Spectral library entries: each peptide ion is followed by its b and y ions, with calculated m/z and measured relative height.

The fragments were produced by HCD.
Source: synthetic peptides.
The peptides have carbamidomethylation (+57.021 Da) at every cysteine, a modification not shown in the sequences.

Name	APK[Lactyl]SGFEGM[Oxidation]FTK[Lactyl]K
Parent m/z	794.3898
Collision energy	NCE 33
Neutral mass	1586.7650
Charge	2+
mass & Rel. Int. & Annotation \\
147.1128 & 8051 & y1 \\
169.0972 & 3425 & b2 \\
347.2289 & 3730 & y2 \\
369.2133 & 9999 & b3 \\
448.2766 & 1661 & y3 \\
456.2453 & 1394 & b4 \\
538.2601 & 2566 & y8++ \\
595.3450 & 1598 & y4 \\
660.3351 & 837 & b6 \\
742.3804 & 723 & y5 \\
789.3777 & 544 & b7 \\
799.4019 & 840 & y6 \\
928.4445 & 763 & y7 \\
1132.5343 & 1362 & y9 \\
1219.5664 & 2269 & y10 \\

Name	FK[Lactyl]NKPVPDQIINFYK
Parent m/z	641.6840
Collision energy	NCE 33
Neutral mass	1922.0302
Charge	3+
mass & Rel. Int. & Annotation \\
147.1128 & 3840 & y1 \\
295.6685 & 241 & b4++ \\
310.1761 & 4682 & y2 \\
344.1949 & 3237 & b5++ \\
348.1918 & 8617 & b2 \\
393.7291 & 672 & b6++ \\
442.2554 & 478 & b7++ \\
457.2445 & 2688 & y3 \\
462.2347 & 4028 & b3 \\
499.7689 & 548 & b8++ \\
563.7982 & 1622 & b9++ \\
569.3006 & 4560 & y9++ \\
571.2875 & 6821 & y4 \\
590.3297 & 2330 & b4 \\
620.3402 & 1159 & b10++ \\
667.3611 & 1388 & y11++ \\
684.3715 & 9999 & y5 \\
687.3824 & 1914 & b5 \\
731.4086 & 491 & y12++ \\
733.9037 & 268 & b12++ \\
786.4509 & 7948 & b6 \\
788.4301 & 853 & y13++ \\
797.4556 & 5097 & y6 \\
883.5036 & 338 & b7 \\
888.4882 & 1282 & y14++ \\
925.5142 & 3855 & y7 \\
998.5306 & 1387 & b8 \\
1040.5411 & 5317 & y8 \\
1126.5891 & 1675 & b9 \\
1137.5939 & 8871 & y9 \\
1236.6624 & 544 & y10 \\
1239.6732 & 430 & b10 \\
1333.7151 & 3735 & y11 \\

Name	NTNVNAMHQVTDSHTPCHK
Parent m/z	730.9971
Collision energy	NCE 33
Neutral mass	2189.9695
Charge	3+
mass & Rel. Int. & Annotation \\
147.1128 & 1979 & y1 \\
216.0979 & 9999 & b2 \\
284.1717 & 3371 & y2 \\
330.1408 & 2164 & b3 \\
429.2092 & 840 & b4 \\
444.2024 & 939 & y3 \\
541.2551 & 7734 & y4 \\
642.3028 & 3293 & y5 \\
723.8307 & 4709 & y12++ \\
779.3617 & 840 & y6 \\
789.3510 & 1551 & y13++ \\
824.8696 & 2773 & y14++ \\
825.8681 & 878 & b15++ \\
866.3937 & 2571 & y7 \\
881.8911 & 4392 & y15++ \\
882.3887 & 5434 & b8 \\
931.4252 & 1905 & y16++ \\
981.4207 & 1711 & y8 \\
988.4467 & 2934 & y17++ \\
1022.9393 & 1033 & b18++ \\
1082.4684 & 2925 & y9 \\
1181.5367 & 3283 & y10 \\
1309.5953 & 1520 & y11 \\

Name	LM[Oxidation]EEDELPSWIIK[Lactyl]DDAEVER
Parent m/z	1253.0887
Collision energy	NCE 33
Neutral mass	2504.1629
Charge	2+
mass & Rel. Int. & Annotation \\
175.1190 & 4502 & y1 \\
261.1267 & 3069 & b2 \\
603.3097 & 4626 & y5 \\
718.3366 & 3637 & y6 \\
763.2814 & 2514 & b6 \\
1033.4796 & 3430 & y8 \\
1146.5637 & 3632 & y9 \\
1259.6478 & 2907 & y10 \\
1629.8119 & 9999 & y13 \\

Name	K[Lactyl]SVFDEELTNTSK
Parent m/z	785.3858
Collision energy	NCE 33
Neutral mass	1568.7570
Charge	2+
mass & Rel. Int. & Annotation \\
147.1128 & 9999 & y1 \\
234.1448 & 1289 & y2 \\
288.1554 & 4909 & b2 \\
387.2238 & 5161 & b3 \\
449.2354 & 2873 & y4 \\
461.2298 & 6406 & y8++ \\
550.2831 & 2920 & y5 \\
778.3618 & 1698 & b6 \\
792.4098 & 2402 & y7 \\
1036.4794 & 1454 & y9 \\
1183.5477 & 2383 & y10 \\

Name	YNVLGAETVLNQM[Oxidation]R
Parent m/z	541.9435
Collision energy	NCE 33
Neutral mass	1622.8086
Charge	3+
mass & Rel. Int. & Annotation \\
175.1190 & 3972 & y1 \\
278.1135 & 8027 & b2 \\
322.1544 & 748 & y2 \\
339.1736 & 1061 & y5++ \\
377.1819 & 3779 & b3 \\
450.2129 & 1913 & y3 \\
490.2660 & 984 & b4 \\
539.2715 & 615 & y9++ \\
547.2875 & 634 & b5 \\
564.2559 & 9608 & y4 \\
618.3246 & 552 & b6 \\
677.3399 & 9999 & y5 \\
747.3672 & 1340 & b7 \\
776.4083 & 1904 & y6 \\
848.4149 & 1022 & b8 \\
877.4560 & 1072 & y7 \\
947.4833 & 555 & b9 \\
1077.5358 & 626 & y9 \\
1134.5571 & 461 & y10 \\

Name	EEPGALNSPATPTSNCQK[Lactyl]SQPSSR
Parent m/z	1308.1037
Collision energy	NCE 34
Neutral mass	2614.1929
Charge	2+
mass & Rel. Int. & Annotation \\
175.1190 & 748 & y1 \\
259.0925 & 676 & b2 \\
262.1510 & 619 & y2 \\
446.2358 & 9999 & y4 \\
484.2038 & 956 & b5 \\
574.2944 & 1112 & y5 \\
597.2878 & 748 & b6 \\
661.3264 & 3205 & y6 \\
861.4424 & 1171 & y7 \\
989.5010 & 950 & y8 \\

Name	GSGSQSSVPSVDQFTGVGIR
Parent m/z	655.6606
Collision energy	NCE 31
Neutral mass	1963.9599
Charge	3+
mass & Rel. Int. & Annotation \\
145.0608 & 1509 & b2 \\
175.1190 & 5883 & y1 \\
202.0822 & 74 & b3 \\
288.2030 & 450 & y2 \\
289.1143 & 650 & b4 \\
301.6847 & 230 & y6++ \\
345.2245 & 4101 & y3 \\
417.1729 & 668 & b5 \\
444.2929 & 1105 & y4 \\
501.3144 & 7143 & y5 \\
546.2958 & 83 & y10++ \\
591.2369 & 320 & b7 \\
602.3621 & 9999 & y6 \\
638.3383 & 1620 & y12++ \\
690.3053 & 2282 & b8 \\
749.4304 & 7138 & y7 \\
787.3581 & 375 & b9 \\
874.3901 & 605 & b10 \\
877.4890 & 1719 & y8 \\
954.4765 & 164 & y19++ \\
973.4585 & 297 & b11 \\
992.5160 & 2242 & y9 \\
1088.4855 & 395 & b12 \\
1091.5844 & 120 & y10 \\
1178.6165 & 1105 & y11 \\
1216.5441 & 295 & b13 \\
1275.6692 & 445 & y12 \\

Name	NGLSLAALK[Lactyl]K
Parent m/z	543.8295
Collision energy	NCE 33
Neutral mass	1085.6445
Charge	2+
mass & Rel. Int. & Annotation \\
147.1128 & 2158 & y1 \\
172.0717 & 389 & b2 \\
347.2289 & 6498 & y2 \\
460.3130 & 3564 & y3 \\
531.3501 & 5141 & y4 \\
602.3872 & 9999 & y5 \\
715.4713 & 5102 & y6 \\
802.5033 & 9862 & y7 \\
915.5873 & 558 & y8 \\
972.6088 & 502 & y9 \\

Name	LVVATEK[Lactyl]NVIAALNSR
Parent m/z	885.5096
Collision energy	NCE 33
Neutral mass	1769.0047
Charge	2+
mass & Rel. Int. & Annotation \\
175.1190 & 9999 & y1 \\
213.1598 & 5917 & b2 \\
262.1510 & 992 & y2 \\
312.2282 & 2230 & b3 \\
376.1939 & 1260 & y3 \\
383.2653 & 748 & b4 \\
489.2780 & 1709 & y4 \\
560.3151 & 2378 & y5 \\
613.3555 & 386 & b6 \\
631.3522 & 4865 & y6 \\
729.8992 & 341 & y13++ \\
744.4363 & 5473 & y7 \\
779.4334 & 351 & y14++ \\
828.9676 & 5024 & y15++ \\
843.5047 & 1916 & y8 \\
927.5146 & 519 & b8 \\
957.5476 & 4887 & y9 \\
1026.5830 & 436 & b9 \\
1157.6637 & 4062 & y10 \\
1286.7063 & 2934 & y11 \\
1387.7540 & 3982 & y12 \\
1458.7911 & 3303 & y13 \\
1557.8595 & 954 & y14 \\

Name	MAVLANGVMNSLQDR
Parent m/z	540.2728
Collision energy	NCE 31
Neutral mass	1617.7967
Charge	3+
mass & Rel. Int. & Annotation \\
175.1190 & 9999 & y1 \\
203.0849 & 5288 & b2 \\
209.6059 & 47 & y3++ \\
290.1459 & 1389 & y2 \\
302.1533 & 3552 & b3 \\
309.6639 & 342 & y5++ \\
366.6854 & 395 & y6++ \\
415.2374 & 746 & b4 \\
418.2045 & 3247 & y3 \\
486.2745 & 1251 & b5 \\
567.2720 & 295 & y10++ \\
618.3206 & 2878 & y5 \\
657.3389 & 2614 & b7 \\
659.3326 & 297 & y12++ \\
708.8668 & 43 & y13++ \\
732.3635 & 6327 & y6 \\
756.4073 & 1138 & b8 \\
863.4040 & 5571 & y7 \\
962.4724 & 243 & y8 \\
1001.4907 & 319 & b10 \\
1019.4938 & 257 & y9 \\
1133.5367 & 400 & y10 \\
1204.5739 & 611 & y11 \\

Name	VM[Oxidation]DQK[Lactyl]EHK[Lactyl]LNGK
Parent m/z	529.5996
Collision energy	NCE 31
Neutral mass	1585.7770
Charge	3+
mass & Rel. Int. & Annotation \\
147.1128 & 2849 & y1 \\
204.1343 & 2939 & y2 \\
247.1111 & 1733 & b2 \\
318.1772 & 1382 & y3 \\
362.1380 & 890 & b3 \\
384.7218 & 1745 & y6++ \\
431.2613 & 1958 & y4 \\
449.2431 & 456 & y7++ \\
549.3011 & 2066 & y8++ \\
578.7688 & 373 & b8++ \\
613.3304 & 2062 & y9++ \\
631.3774 & 723 & y5 \\
670.8439 & 9999 & y10++ \\
720.8430 & 404 & b11++ \\
744.3616 & 3261 & y11++ \\
768.4363 & 1405 & y6 \\
897.4789 & 1517 & y7 \\
1097.5950 & 827 & y8 \\
1269.6144 & 150 & b9 \\
1340.6804 & 319 & y10 \\

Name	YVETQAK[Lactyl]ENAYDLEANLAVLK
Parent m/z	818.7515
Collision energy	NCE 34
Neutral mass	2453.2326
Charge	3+
mass & Rel. Int. & Annotation \\
147.1128 & 5156 & y1 \\
260.1969 & 4843 & y2 \\
263.1390 & 7031 & b2 \\
359.2653 & 3022 & y3 \\
392.1816 & 2219 & b3 \\
430.3024 & 4633 & y4 \\
493.2293 & 1941 & b4 \\
511.2455 & 1250 & b8++ \\
543.3865 & 1124 & y5 \\
568.2669 & 840 & b9++ \\
603.7855 & 583 & b10++ \\
621.2878 & 2009 & b5 \\
657.4294 & 3938 & y6 \\
692.3250 & 3562 & b6 \\
728.4665 & 8803 & y7 \\
857.5091 & 9950 & y8 \\
892.4411 & 1866 & b7 \\
970.5931 & 5112 & y9 \\
1021.4836 & 2178 & b8 \\
1085.6201 & 9999 & y10 \\
1135.5266 & 881 & b9 \\
1206.5637 & 2517 & b10 \\
1248.6835 & 3969 & y11 \\